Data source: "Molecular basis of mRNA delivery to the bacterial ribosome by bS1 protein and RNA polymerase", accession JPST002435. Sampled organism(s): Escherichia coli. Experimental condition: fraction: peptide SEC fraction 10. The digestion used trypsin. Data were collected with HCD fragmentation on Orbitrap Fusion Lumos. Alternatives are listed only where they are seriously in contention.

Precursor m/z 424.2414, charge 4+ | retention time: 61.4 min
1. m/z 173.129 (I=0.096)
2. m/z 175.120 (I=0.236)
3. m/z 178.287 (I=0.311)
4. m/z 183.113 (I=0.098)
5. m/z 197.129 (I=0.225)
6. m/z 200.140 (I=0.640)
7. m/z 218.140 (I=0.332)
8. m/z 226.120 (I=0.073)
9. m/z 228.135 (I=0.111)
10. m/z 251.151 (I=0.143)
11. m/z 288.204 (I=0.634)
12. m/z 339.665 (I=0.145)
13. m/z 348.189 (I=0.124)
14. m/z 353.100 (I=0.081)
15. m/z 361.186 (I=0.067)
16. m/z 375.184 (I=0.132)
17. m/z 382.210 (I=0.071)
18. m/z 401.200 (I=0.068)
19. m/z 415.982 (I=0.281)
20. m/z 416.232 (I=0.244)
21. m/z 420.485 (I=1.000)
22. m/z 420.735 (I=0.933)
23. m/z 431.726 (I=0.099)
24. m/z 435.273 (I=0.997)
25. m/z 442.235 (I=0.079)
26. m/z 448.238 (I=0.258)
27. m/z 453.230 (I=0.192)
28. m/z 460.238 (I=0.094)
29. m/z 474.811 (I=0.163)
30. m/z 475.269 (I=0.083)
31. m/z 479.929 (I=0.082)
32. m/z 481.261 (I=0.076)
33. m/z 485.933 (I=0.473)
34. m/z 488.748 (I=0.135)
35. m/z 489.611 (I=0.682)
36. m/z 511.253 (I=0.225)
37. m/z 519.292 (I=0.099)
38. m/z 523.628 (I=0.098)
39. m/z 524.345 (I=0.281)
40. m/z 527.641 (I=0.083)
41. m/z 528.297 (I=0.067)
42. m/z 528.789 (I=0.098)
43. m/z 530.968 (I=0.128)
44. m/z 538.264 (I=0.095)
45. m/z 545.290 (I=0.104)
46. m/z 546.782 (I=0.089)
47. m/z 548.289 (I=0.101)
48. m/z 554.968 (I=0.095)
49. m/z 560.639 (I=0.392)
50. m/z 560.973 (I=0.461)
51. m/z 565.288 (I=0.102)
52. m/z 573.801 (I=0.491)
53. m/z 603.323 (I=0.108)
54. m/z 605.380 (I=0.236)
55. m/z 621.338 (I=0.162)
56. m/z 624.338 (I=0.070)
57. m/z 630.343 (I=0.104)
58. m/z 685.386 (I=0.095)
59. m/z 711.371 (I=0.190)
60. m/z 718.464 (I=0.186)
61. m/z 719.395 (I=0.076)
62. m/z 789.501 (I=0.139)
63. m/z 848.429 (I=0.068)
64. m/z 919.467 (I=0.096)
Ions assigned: 175.120: y1, 200.140: a2, 218.140: y3^2+, 228.135: b2, 288.204: y2, 435.273: y3, 453.230: b8^2+, 488.748: b9^2+, 489.611: y13^3+, 545.290: b10^2+, 573.801: b11^2+, 605.380: y5, 621.338: y11^2+, 630.343: b12^2+, 685.386: y12^2+, 718.464: y6, 789.501: y7
Peptide: NLPKEDAHALGIFLR
Est. probability: 0.99
Modifications: none | Elemental formula: C77H124N22O21 | Calculated mass: 1692.9311 Da | Precursor error: +3.2 ppm | Cleavages seen: 10 of 14 | From protein: Nitrate reductase molybdenum cofactor assembly chaperone NarJ (narJ, P0AF27) | Residues: 34-48 | Species: Escherichia coli | Precursor neutral mass: 1692.936 Da | Residues the ladder does not order: N1-L2, E5-H8
Probably mixed in: QLLHLMIHSLYSNK (4+, m/z 424.99): 348.189: y3, 511.253: y4, 624.338: y5, 711.371: y6, 848.429: y7